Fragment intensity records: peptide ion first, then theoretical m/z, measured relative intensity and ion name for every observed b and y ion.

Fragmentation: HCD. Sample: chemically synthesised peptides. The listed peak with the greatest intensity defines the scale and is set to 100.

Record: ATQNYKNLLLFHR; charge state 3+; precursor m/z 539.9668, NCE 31
173.092 / 10.4 b2
175.119 / 16.8 y1
230.127 / 2.7 y3 2+
286.669 / 10.1 y4 2+
301.151 / 1.0 b3
312.178 / 14.9 y2
343.211 / 2.6 y5 2+
399.753 / 1.3 y6 2+
410.701 / 2.8 b7 2+
415.194 / 2.8 b4
459.246 / 56.1 y3
467.243 / 4.7 b8 2+
520.822 / 5.4 y8 2+
523.785 / 0.8 b9 2+
572.330 / 100.0 y4
578.257 / 6.6 b5
602.353 / 6.6 y9 2+
659.375 / 18.1 y10 2+
685.414 / 34.4 y5
723.404 / 14.1 y11 2+
773.928 / 7.8 y12 2+
798.498 / 5.7 y6
820.395 / 17.3 b7
912.541 / 13.8 y7
933.479 / 20.3 b8
1040.636 / 3.7 y8
1046.563 / 5.2 b9
1203.700 / 1.3 y9

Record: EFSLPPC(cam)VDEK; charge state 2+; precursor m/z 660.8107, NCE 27
147.113 / 1.3 y1
276.155 / 2.4 y2
277.118 / 6.9 b2
364.150 / 10.1 b3
374.171 / 0.8 y6 2+
391.182 / 1.0 y3
422.697 / 21.9 y7 2+
477.234 / 1.8 b4
479.239 / 0.8 y8 2+
490.251 / 0.5 y4
650.281 / 1.2 y5
747.334 / 8.5 y6
844.387 / 100.0 y7
957.471 / 4.7 y8
1044.503 / 12.9 y9
1191.571 / 0.6 y10

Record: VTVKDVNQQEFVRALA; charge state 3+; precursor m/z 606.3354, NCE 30
201.123 / 62.1 b2
203.139 / 5.9 y2
274.176 / 1.2 y3
300.192 / 1.3 b3
338.711 / 2.7 y6 2+
378.716 / 15.7 b7 2+
428.287 / 3.1 b4
430.277 / 33.6 y4
442.745 / 33.0 b8 2+
467.261 / 1.9 y8 2+
506.775 / 10.2 b9 2+
529.346 / 42.7 y5
543.314 / 13.7 b5
571.296 / 11.0 b10 2+
642.382 / 21.2 b6
676.414 / 100.0 y6
756.425 / 31.7 b7
759.407 / 10.0 y13 2+
772.415 / 7.9 b13 2+
805.457 / 99.2 y7
807.934 / 23.7 b14 2+
808.941 / 21.1 y14 2+
859.465 / 10.9 y15 2+
864.476 / 3.2 b15 2+
884.484 / 12.4 b8
933.515 / 28.6 y8
1012.542 / 2.2 b9
1061.574 / 2.0 y9
1141.585 / 3.4 b10
1175.617 / 1.3 y10
1389.712 / 2.0 y12

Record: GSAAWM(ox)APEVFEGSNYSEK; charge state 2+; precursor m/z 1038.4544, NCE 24
147.113 / 3.7 y1
216.098 / 5.1 b3
276.155 / 2.6 y2
287.135 / 15.0 b4
363.187 / 10.0 y3
473.214 / 15.3 b5
526.251 / 5.2 y4
620.250 / 21.3 b6
640.294 / 4.0 y5
691.287 / 41.0 b7
693.315 / 4.3 y12 2+
727.326 / 3.5 y6
728.833 / 2.2 y13 2+
784.347 / 18.2 y7
788.340 / 7.7 b8
802.351 / 4.0 y14 2+
895.391 / 19.9 y15 2+
913.390 / 14.7 y8
917.382 / 3.5 b9
930.909 / 5.7 y16 2+
966.428 / 1.7 y17 2+
1016.451 / 10.5 b10
1060.458 / 30.6 y9
1159.527 / 8.2 y10
1163.519 / 4.2 b11
1288.569 / 4.0 y11
1292.562 / 3.2 b12
1349.583 / 0.9 b13
1385.622 / 100.0 y12
1456.659 / 46.3 y13
1550.658 / 1.0 b15
1603.694 / 20.3 y14
1713.721 / 1.8 b16
1789.774 / 4.9 y15